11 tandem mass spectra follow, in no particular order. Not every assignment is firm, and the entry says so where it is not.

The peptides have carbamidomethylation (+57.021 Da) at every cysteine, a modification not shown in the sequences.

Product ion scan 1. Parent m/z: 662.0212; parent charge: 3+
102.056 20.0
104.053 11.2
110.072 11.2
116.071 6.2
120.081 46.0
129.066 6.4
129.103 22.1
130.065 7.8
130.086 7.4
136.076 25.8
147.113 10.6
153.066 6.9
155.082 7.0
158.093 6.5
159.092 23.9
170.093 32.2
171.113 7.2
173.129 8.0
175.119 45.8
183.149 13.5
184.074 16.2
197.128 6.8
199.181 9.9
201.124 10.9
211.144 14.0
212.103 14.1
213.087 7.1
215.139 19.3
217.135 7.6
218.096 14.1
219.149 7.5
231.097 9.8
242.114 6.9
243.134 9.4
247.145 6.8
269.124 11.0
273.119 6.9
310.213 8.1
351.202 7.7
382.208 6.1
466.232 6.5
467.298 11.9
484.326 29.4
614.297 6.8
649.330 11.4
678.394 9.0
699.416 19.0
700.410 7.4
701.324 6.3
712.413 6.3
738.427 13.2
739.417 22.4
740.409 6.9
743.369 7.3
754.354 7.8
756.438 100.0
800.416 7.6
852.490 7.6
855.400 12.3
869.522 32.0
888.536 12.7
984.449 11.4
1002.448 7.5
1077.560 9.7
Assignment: NPGLTMSATELIGNTPLVR 99%
Mass error: -2.1 ppm; Matched intensity: 58%; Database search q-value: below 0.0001; Measured neutral mass: 1983.042 Da
Assignments: 175.119 -> y1 | 484.326 -> y4 | 699.416 -> y6 | 756.438 -> y7 | 869.522 -> y8 | 212.103 -> b2 | 269.124 -> b3 | 382.208 -> b4 | 614.297 -> b6 | 701.324 -> b7 | 1002.448 -> b10 | 158.093 -> y1-NH3 | 467.298 -> y4-NH3 | 738.427 -> y7-H2O | 739.417 -> y7-NH3 | 852.490 -> y8-NH3 | 466.232 -> b5-NH3 | 754.354 -> b8-H2O | 855.400 -> b9-H2O | 984.449 -> b10-H2O | 155.082 -> int(PG) | 171.113 -> int(GL) | 183.149 -> int(PL-CO) | 197.128 -> int(LT-H2O) | 211.144 -> int(PL) | 213.087 -> int(TE-H2O) | 215.139 -> int(LT) | 231.097 -> int(TE) | 243.134 -> int(EL) | 273.119 -> int(GNT) | 310.213 -> int(PLV) | 102.056 -> immonium E | 104.053 -> immonium M

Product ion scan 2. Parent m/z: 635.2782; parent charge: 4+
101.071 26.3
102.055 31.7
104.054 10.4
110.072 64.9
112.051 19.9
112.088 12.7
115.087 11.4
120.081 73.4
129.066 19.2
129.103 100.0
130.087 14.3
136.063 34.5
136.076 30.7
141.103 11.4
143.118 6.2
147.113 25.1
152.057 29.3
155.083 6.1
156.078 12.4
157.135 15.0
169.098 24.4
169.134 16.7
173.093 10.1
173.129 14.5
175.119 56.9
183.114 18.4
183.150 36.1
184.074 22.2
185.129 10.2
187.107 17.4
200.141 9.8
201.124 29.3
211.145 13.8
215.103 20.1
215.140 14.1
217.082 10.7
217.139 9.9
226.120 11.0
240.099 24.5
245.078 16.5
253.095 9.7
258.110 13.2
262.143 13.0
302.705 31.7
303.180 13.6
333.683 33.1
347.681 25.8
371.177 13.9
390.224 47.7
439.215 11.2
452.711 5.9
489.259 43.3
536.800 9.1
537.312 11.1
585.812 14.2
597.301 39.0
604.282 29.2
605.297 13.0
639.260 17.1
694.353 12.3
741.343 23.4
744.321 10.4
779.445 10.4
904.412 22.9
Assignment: LERES[+79.9663]PIEQVDEEYHDWGAR 90%
Mass error: -0.9 ppm; Matched intensity: 35%; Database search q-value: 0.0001; Measured neutral mass: 2537.084 Da
Assignments: 175.119 -> y1 | 303.180 -> y3 | 489.259 -> y4 | 604.282 -> y5 | 741.343 -> y6 | 371.177 -> y6++ | 904.412 -> y7 | 452.711 -> y7++ | 639.260 -> y10++ | 597.301 -> b5-H3PO4 | 694.353 -> b6-H3PO4 | 347.681 -> b6-H3PO4++ | 744.321 -> b12-H2O++ | 215.140 -> a2 | 101.071 -> immonium Q | 102.055 -> immonium E | 110.072 -> immonium H | 112.088 -> immonium R-NH3 | 136.076 -> immonium Y

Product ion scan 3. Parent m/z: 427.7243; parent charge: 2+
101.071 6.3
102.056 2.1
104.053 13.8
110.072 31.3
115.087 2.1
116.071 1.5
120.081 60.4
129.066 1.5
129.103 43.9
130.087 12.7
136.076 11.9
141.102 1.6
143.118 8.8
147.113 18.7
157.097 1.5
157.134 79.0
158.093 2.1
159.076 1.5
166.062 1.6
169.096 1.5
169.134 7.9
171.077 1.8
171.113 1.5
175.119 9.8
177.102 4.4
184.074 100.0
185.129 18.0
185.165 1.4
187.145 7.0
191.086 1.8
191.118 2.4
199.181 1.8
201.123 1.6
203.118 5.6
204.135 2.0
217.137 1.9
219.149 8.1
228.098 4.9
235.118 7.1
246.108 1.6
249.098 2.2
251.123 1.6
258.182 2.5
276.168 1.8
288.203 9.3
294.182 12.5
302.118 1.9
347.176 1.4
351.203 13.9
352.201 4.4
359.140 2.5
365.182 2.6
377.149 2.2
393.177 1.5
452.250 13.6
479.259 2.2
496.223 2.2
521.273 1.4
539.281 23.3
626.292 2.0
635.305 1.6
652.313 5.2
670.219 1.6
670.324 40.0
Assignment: ALMSTGFK 99%
Mass error: -3.2 ppm; Matched intensity: 57%; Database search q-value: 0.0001; Measured neutral mass: 853.434 Da
Assignments: 147.113 -> y1 | 294.182 -> y2 | 351.203 -> y3 | 452.250 -> y4 | 539.281 -> y5 | 670.324 -> y6 | 185.129 -> b2 | 129.103 -> y1-H2O | 130.087 -> y1-NH3 | 521.273 -> y5-H2O | 652.313 -> y6-H2O | 157.134 -> a2 | 159.076 -> int(TG) | 228.098 -> int(STG-H2O) | 246.108 -> int(STG) | 377.149 -> int(MSTG) | 393.177 -> int(STGF) | 104.053 -> immonium M | 120.081 -> immonium F

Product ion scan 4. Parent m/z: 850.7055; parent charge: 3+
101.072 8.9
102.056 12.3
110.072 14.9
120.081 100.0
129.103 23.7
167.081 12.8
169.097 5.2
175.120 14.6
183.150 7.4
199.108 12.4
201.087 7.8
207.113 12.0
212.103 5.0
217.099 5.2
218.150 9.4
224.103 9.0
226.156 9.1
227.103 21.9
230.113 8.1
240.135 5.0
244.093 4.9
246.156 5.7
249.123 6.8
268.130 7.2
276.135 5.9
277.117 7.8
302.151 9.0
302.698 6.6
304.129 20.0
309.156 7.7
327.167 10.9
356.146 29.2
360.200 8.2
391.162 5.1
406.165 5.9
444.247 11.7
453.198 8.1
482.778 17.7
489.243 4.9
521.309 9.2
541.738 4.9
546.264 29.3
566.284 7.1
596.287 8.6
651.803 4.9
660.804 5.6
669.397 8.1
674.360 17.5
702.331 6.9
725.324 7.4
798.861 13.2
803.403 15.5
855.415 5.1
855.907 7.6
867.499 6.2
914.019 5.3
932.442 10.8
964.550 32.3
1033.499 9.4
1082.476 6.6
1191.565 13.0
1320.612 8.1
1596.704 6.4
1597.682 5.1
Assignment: [+42.0106]-ASFS[+79.9663]PTQIFEEGTTEEKGENAR 85% or [+42.0106]-ASFSPT[+79.9663]QIFEEGTTEEKGENAR 10%
Mass error: -0.5 ppm; Matched intensity: 46%; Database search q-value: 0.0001; Measured neutral mass: 2549.095 Da
Assignments, taking the likeliest candidate: 175.120 -> y1 | 246.156 -> y2 | 360.200 -> y3 | 489.243 -> y4 | 546.264 -> y5 | 674.360 -> y6 | 803.403 -> y7 | 932.442 -> y8 | 1033.499 -> y9 | 1191.565 -> y11 | 596.287 -> y11++ | 1320.612 -> y12 | 660.804 -> y12++ | 725.324 -> y13++ | 1596.704 -> y14 | 798.861 -> y14++ | 855.415 -> y15++ | 201.087 -> b2 | 651.803 -> y12-H2O++ | 309.156 -> int(PTQ-H2O) | 327.167 -> int(PTQ) | 406.165 -> int(FEE) | 101.072 -> immonium Q | 102.056 -> immonium E | 120.081 -> immonium F

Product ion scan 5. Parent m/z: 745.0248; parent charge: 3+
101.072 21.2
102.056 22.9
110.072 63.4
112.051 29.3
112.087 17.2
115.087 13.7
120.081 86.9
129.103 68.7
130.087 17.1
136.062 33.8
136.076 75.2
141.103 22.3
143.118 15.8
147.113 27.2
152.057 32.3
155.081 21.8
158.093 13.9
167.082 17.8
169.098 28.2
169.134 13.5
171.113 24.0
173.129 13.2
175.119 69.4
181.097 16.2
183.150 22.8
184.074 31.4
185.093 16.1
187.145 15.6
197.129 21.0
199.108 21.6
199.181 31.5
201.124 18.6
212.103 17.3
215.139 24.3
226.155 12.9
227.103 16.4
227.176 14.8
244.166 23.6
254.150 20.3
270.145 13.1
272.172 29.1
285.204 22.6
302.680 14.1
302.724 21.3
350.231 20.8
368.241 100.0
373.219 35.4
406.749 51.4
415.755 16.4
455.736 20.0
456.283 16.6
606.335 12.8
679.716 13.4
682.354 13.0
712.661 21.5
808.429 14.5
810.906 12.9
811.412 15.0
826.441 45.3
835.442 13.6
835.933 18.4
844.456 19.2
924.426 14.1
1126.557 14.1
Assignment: RKT[+79.9663]PPIHVNGEPTVSS[+79.9663]PTR 60% or RKT[+79.9663]PPIHVNGEPTVS[+79.9663]SPTR 20% or RKT[+79.9663]PPIHVNGEPT[+79.9663]VSSPTR 10%
Measured neutral mass: 2232.053 Da
Assignments, taking the likeliest candidate: 175.119 -> y1 | 373.219 -> y3 | 924.426 -> y8 | 285.204 -> b2 | 455.736 -> b7++ | 158.093 -> y1-NH3 | 826.441 -> y8-H3PO4 | 1126.557 -> y11-H3PO4 | 835.442 -> y16-H3PO4++ | 368.241 -> b3-H3PO4 | 406.749 -> b7-H3PO4++ | 456.283 -> b8-H3PO4++ | 606.335 -> b11-H3PO4++ | 102.056 -> immonium E | 110.072 -> immonium H | 112.087 -> immonium R-NH3

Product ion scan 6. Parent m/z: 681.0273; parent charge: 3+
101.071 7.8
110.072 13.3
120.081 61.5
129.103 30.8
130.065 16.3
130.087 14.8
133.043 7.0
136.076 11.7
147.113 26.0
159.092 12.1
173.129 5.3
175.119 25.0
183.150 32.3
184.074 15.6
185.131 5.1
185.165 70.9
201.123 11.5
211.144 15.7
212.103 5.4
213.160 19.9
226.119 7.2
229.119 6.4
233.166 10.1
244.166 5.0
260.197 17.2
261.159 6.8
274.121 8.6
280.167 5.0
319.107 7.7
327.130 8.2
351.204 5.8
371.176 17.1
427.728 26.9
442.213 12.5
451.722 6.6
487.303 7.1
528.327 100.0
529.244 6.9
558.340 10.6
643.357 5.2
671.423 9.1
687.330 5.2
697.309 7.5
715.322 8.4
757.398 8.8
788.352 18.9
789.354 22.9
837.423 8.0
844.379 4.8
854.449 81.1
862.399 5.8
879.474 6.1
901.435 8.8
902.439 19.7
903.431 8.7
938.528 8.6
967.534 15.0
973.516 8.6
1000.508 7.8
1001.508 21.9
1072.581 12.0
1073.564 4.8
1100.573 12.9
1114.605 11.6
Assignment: VIPLCASWFLPNDPQKR 99%
Mass error: -0.7 ppm; Matched intensity: 60%; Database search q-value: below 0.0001; Measured neutral mass: 2040.060 Da
Assignments: 175.119 -> y1 | 528.327 -> y4 | 643.357 -> y5 | 757.398 -> y6 | 854.449 -> y7 | 427.728 -> y7++ | 967.534 -> y8 | 1114.605 -> y9 | 213.160 -> b2 | 837.423 -> y7-NH3 | 185.165 -> a2 | 183.150 -> int(IP-CO) | 211.144 -> int(IP) | 212.103 -> int(PN) | 226.119 -> int(PQ) | 233.166 -> int(FL-CO) | 261.159 -> int(FL) | 274.121 -> int(LC) | 319.107 -> int(CAS) | 327.130 -> int(PND) | 371.176 -> int(PLC) | 442.213 -> int(PLCA) | 529.244 -> int(PLCAS) | 715.322 -> int(PLCASW) | 101.071 -> immonium Q | 120.081 -> immonium F | 133.043 -> immonium C(cam) | 159.092 -> immonium W

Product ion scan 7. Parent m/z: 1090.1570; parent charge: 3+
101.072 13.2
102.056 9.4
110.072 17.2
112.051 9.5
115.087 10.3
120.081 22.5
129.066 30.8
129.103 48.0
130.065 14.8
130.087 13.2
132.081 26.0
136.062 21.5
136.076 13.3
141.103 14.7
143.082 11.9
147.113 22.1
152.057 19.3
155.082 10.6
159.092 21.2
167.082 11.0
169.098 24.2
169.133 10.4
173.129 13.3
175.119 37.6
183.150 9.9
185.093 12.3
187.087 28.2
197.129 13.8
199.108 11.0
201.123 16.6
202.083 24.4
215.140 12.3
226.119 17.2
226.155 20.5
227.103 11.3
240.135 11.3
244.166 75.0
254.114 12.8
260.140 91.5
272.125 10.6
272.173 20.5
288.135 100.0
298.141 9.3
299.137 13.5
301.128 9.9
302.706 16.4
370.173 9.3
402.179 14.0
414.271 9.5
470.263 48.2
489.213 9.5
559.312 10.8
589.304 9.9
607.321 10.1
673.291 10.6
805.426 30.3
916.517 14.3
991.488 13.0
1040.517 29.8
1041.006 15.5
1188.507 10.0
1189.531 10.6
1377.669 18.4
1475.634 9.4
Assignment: TWNSSTGSNQNTSTTLLSTVSES[+79.9663]PTHPEPK 65% or TWNSSTGSNQNTSTTLLSTVS[+79.9663]ESPTHPEPK 20%
Measured neutral mass: 3267.449 Da
Assignments, taking the likeliest candidate: 147.113 -> y1 | 244.166 -> y2 | 470.263 -> y4 | 607.321 -> y5 | 805.426 -> y7 | 1188.507 -> y10 | 1475.634 -> y13 | 288.135 -> b2 | 402.179 -> b3 | 489.213 -> b4 | 129.103 -> y1-H2O | 130.087 -> y1-NH3 | 226.155 -> y2-H2O | 589.304 -> y5-H2O | 1377.669 -> y13-H3PO4 | 260.140 -> a2 | 101.072 -> immonium Q | 102.056 -> immonium E | 110.072 -> immonium H | 159.092 -> immonium W

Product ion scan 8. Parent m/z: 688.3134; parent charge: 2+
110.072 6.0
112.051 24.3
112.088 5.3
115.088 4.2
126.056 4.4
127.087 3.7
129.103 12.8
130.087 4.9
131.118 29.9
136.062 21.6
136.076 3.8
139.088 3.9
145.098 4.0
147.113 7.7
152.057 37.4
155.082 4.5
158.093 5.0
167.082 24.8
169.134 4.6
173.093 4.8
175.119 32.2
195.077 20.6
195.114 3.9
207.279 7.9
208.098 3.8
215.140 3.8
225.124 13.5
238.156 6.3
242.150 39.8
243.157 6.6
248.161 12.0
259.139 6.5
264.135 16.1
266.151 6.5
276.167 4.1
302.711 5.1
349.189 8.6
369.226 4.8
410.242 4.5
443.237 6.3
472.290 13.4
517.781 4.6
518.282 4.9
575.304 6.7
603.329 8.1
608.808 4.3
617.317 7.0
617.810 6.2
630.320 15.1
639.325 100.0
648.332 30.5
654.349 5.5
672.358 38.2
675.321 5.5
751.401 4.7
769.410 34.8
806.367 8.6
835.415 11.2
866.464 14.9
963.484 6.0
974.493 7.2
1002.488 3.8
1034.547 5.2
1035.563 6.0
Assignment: ATNRYS[+79.9663]MPVTR 99%
Mass error: +0.5 ppm; Matched intensity: 29%; Measured neutral mass: 1374.612 Da
Assignments: 175.119 -> y1 | 276.167 -> y2 | 472.290 -> y4 | 603.329 -> y5 | 173.093 -> b2 | 443.237 -> b4 | 158.093 -> y1-NH3 | 835.415 -> y7-H3PO4 | 155.082 -> b2-H2O | 675.321 -> b6-H3PO4 | 806.367 -> b7-H3PO4 | 1002.488 -> b9-H3PO4 | 145.098 -> a2 | 259.139 -> a3 | 639.325 -> parent-H3PO4++ | 112.088 -> immonium R-NH3 | 136.076 -> immonium Y

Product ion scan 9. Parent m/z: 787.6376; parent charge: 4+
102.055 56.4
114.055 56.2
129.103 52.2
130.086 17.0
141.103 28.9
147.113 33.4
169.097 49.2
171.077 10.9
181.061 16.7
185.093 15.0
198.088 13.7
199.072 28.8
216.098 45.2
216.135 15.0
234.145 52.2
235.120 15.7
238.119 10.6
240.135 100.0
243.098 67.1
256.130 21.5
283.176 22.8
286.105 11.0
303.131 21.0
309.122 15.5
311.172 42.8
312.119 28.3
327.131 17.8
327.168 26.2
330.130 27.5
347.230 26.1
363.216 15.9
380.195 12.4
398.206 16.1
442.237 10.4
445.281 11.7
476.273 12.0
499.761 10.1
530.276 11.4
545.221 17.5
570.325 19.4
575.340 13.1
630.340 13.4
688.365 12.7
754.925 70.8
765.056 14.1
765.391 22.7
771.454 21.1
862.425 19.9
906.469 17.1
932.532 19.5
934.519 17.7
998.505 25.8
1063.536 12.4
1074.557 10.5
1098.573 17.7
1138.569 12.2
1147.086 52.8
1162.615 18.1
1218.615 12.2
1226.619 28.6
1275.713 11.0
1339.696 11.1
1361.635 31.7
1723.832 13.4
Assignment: [+42.0106]-AESQSPAAAPAATTKPHKPDQDAFNENLAK 90%
Mass error: -1.8 ppm; Matched intensity: 52%; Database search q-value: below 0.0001; Measured neutral mass: 3146.521 Da
Assignments: 147.113 -> y1 | 445.281 -> y4 | 688.365 -> y6 | 906.469 -> y8 | 1361.635 -> y12 | 1723.832 -> y15 | 862.425 -> y15++ | 1147.086 -> y21++ | 765.056 -> y21+++ | 114.055 -> b1 | 243.098 -> b2 | 330.130 -> b3 | 545.221 -> b5 | 129.103 -> y1-H2O | 130.086 -> y1-NH3 | 1138.569 -> y21-NH3++ | 312.119 -> b3-H2O | 238.119 -> int(SPA-H2O) | 240.135 -> int(PAA) | 256.130 -> int(SPA) | 303.131 -> int(SQS) | 311.172 -> int(PAAA) | 327.168 -> int(SPAA) | 363.216 -> int(KPH) | 570.325 -> int(PAATTK) | 102.055 -> immonium E | 765.391 -> y21+++ M+1

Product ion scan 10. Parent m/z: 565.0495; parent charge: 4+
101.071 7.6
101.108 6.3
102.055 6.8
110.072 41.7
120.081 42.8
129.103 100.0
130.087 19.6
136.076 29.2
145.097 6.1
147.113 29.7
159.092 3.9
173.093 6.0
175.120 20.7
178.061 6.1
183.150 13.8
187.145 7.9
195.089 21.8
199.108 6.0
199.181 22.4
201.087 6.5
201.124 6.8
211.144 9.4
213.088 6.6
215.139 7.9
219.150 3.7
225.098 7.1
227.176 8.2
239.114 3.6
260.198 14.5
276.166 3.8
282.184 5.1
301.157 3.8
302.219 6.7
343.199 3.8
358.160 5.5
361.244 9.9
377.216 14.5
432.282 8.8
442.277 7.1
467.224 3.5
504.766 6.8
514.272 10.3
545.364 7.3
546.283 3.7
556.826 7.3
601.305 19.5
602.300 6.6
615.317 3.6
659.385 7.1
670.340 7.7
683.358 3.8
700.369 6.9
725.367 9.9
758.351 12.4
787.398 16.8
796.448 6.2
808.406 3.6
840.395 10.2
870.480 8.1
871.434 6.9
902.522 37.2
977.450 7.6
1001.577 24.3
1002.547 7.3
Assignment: LLFERHPDTFTLSVSHTTR 99%
Mass error: +1.7 ppm; Matched intensity: 32%; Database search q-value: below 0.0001; Measured neutral mass: 2256.169 Da
Assignments: 175.120 -> y1 | 276.166 -> y2 | 377.216 -> y3 | 514.272 -> y4 | 601.305 -> y5 | 301.157 -> y5++ | 700.369 -> y6 | 787.398 -> y7 | 227.176 -> b2 | 659.385 -> b5 | 796.448 -> b6 | 504.766 -> b8++ | 683.358 -> y6-NH3 | 546.283 -> b9-H2O++ | 670.340 -> b11-H2O++ | 199.181 -> a2 | 102.055 -> immonium E | 110.072 -> immonium H | 120.081 -> immonium F

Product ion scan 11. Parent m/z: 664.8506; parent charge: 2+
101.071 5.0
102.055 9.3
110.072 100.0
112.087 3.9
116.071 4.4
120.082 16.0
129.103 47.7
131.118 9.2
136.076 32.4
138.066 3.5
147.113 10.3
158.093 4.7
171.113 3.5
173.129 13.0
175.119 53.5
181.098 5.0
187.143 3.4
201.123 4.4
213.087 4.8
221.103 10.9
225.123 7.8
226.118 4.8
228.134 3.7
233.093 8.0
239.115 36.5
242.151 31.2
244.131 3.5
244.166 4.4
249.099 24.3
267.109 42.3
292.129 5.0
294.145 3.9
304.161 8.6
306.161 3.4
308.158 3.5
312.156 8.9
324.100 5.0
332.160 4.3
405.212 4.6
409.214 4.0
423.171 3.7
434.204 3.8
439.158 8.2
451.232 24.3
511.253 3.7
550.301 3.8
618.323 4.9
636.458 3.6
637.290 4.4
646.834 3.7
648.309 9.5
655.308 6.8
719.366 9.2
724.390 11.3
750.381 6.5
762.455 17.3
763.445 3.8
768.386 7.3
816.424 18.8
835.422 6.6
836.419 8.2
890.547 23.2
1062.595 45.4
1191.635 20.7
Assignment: HEGDKVIVFER 99%
Mass error: -1.4 ppm; Matched intensity: 56%; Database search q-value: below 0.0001; Measured neutral mass: 1327.687 Da
Assignments: 175.119 -> y1 | 304.161 -> y2 | 451.232 -> y3 | 550.301 -> y4 | 762.455 -> y6 | 890.547 -> y7 | 1062.595 -> y9 | 1191.635 -> y10 | 267.109 -> b2 | 439.158 -> b4 | 158.093 -> y1-NH3 | 434.204 -> y3-NH3 | 249.099 -> b2-H2O | 648.309 -> b6-H2O | 239.115 -> a2 | 244.131 -> int(DK) | 102.055 -> immonium E | 110.072 -> immonium H | 112.087 -> immonium R-NH3 | 120.082 -> immonium F

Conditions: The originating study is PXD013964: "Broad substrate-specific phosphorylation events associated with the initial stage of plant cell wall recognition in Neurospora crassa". In terms of species, the sample is from Neurospora crassa. The digest was prepared with trypsin. Measured on Q Exactive.